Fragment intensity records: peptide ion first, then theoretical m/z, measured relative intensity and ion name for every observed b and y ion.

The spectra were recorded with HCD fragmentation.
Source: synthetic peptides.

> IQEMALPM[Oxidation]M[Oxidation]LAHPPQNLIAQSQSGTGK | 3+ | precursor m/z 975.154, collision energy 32
147.113 15 y1
204.134 14 y2
225.121 37 y5++
242.150 99 b2
305.182 9 y3
362.203 17 y4
371.193 78 b3
449.235 36 y5
502.233 13 b4
573.270 31 b5
577.294 15 y6
664.326 32 y7
666.349 8 y13++
686.354 8 b6
763.402 57 y15++
792.385 22 y8
831.932 6 y16++
863.422 52 y9
930.442 7 b8
976.506 18 y10
1089.590 9 y11
1119.554 79 y21++
1176.096 18 y22++
1190.562 9 b10
1203.633 11 y12
1211.615 9 y23++
1277.135 7 y24++
1310.140 14 b24++
1341.656 13 y25++
1428.744 9 y14
1525.797 100 y15

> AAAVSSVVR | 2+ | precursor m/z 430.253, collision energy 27
143.081 34 b2
175.119 4 y1
214.119 39 b3
274.164 1 y5++
274.187 2 y2
313.187 5 b4
323.698 3 y6++
359.216 1 y7++
373.256 3 y3
394.735 1 y8++
400.219 2 b5
460.288 14 y4
487.251 1 b6
547.320 100 y5
646.388 35 y6
717.425 48 y7
788.462 3 y8

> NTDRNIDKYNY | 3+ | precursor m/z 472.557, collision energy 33
182.081 100 y1
216.098 13 b2
296.124 42 y2
408.200 8 y6++
459.187 14 y3
487.226 15 b4
543.272 35 y8++
560.773 20 b9++
587.282 27 y4
600.786 54 y9++
601.269 78 b5
617.794 7 b10++
651.310 33 y10++
702.309 48 y5
714.353 14 b6
829.380 26 b7

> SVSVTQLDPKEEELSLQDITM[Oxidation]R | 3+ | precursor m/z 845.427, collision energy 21
175.119 21 y1
187.108 47 b2
423.202 47 y3
446.731 21 y7++
536.286 23 y4
651.313 82 y5
721.854 37 b13++
778.396 29 b14++
779.372 100 y6
821.912 34 b15++
852.927 64 y14++
892.456 40 y7
910.441 50 y15++
942.483 31 b17++
966.983 43 y16++
979.488 59 y8
1081.536 82 y18++
1174.586 62 y20++

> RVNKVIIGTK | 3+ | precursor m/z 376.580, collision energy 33
147.113 32 y1
209.637 1 y4++
248.160 23 y2
249.661 1 b4++
256.177 16 b2
266.179 1 y5++
299.195 34 b5++
305.182 71 y3
355.737 5 b6++
370.220 24 b3
418.266 55 y4
498.315 100 b4
531.350 41 y5
597.383 16 b5
630.419 7 y6
710.467 5 b6
823.551 1 b7

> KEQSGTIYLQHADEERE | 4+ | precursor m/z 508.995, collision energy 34
148.060 29 y1
258.145 6 b2
304.162 10 y2
316.156 6 b6++
376.176 1 y9+++
386.203 6 b3
430.530 6 y10+++
433.204 19 y3
443.188 66 y7++
473.235 5 b4
491.244 3 b13+++
507.218 18 y8++
530.257 15 b5
562.247 16 y4
563.760 56 y9++
629.306 2 b16+++
631.305 42 b6
643.330 2 b11++
645.291 100 y10++
677.274 20 y5
701.833 10 y11++
744.389 11 b7
748.311 41 y6
752.357 1 y12++
885.370 32 y7
888.413 1 y15++
1013.428 8 y8
1126.512 2 y9

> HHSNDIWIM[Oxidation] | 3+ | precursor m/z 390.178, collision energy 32
138.066 5 b2++
166.053 100 y1
181.582 2 b3++
238.604 7 b4++
275.125 55 b2
279.137 7 y2
296.117 21 b5++
362.157 3 b3
476.200 4 b4
591.227 56 b5
704.311 32 b6
890.390 6 b7

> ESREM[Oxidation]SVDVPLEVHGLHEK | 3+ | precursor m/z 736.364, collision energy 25
147.113 19 y1
276.155 26 y2
413.214 9 y3
475.698 30 b8++
525.232 14 b9++
573.758 10 b10++
579.817 97 y10++
583.320 30 y5
629.351 27 y11++
694.822 9 b12++
720.379 33 y6
812.885 8 b14++
819.447 18 y7
841.396 13 b15++
948.490 20 y8
950.388 68 b8
1030.989 17 b18++
1049.457 100 b9
1061.574 19 y9
1158.627 72 y10
1388.636 8 b12